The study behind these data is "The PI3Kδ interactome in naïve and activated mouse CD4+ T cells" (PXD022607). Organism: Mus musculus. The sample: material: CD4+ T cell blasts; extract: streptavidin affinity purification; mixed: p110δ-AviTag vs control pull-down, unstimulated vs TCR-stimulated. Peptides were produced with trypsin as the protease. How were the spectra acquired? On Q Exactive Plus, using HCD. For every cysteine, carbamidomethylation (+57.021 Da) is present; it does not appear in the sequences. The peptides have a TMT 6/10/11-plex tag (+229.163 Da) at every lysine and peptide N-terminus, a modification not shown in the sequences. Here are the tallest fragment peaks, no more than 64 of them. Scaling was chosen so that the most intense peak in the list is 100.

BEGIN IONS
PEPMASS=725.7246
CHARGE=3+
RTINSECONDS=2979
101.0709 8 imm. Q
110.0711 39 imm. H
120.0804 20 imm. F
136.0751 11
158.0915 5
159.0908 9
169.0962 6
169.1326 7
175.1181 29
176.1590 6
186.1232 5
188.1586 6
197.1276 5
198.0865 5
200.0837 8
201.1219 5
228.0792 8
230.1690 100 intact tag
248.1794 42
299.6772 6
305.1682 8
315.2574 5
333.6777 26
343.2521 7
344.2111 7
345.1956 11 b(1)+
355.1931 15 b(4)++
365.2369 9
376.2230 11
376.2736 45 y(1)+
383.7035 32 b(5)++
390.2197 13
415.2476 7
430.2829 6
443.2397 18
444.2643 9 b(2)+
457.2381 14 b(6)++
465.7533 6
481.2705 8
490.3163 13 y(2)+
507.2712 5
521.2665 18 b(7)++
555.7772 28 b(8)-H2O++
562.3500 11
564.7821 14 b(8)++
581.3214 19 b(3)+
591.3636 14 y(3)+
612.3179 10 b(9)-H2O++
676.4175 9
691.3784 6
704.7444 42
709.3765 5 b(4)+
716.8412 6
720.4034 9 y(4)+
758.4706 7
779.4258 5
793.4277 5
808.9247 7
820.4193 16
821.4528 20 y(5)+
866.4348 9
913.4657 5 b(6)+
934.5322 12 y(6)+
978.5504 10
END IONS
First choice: DVHQGFQSLLTETNK (0.90)
Modified residues: only the fixed ones | Chemical formula: C90[13C]8H157N23[15N]2O30 | Precursor mass error: -10.0 ppm | Protein match: NK13 (Serpinb6b, O08804) | Location: 69-83 | Taxon: Mus musculus | Order not shown by the fragments: none